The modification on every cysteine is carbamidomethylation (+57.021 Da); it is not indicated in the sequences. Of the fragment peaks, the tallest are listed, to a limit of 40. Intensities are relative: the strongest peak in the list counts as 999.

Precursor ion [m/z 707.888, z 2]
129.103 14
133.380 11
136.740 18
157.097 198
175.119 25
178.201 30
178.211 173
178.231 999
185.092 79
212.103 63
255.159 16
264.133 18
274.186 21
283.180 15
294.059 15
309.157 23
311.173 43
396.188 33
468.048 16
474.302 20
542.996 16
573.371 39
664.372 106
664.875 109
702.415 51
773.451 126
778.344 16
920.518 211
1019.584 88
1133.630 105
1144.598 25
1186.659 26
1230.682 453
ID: SPPNVFAEVTVVR
P(correct): 0.99
Calculated monoisotopic mass: 1413.7616 Da; Intensity explained: 57%; Bonds covered: 11 of 12; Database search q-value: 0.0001; Order not fixed by the main ion series: T10-V11
Labelled peaks: y(1) at 175.119 | y(2) at 274.186 | y(4) at 474.302 | y(5) at 573.371 | y(6) at 702.415 | y(7) at 773.451 | y(8) at 920.518 | y(9) at 1019.584 | y(10) at 1133.630 | y(11) at 1230.682 | y(12)(2+) at 664.372 | b(2) at 185.092 | b(4) at 396.188 | b(3)-H2O at 264.133 | a(2) at 157.097 | internal PN at 212.103 | internal PPN at 309.157 | internal PNV at 311.173 | y(12)(2+) iso1 at 664.875

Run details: Source species: Arabidopsis thaliana. The enzyme used for digestion was trypsin. Acquired with HCD fragmentation.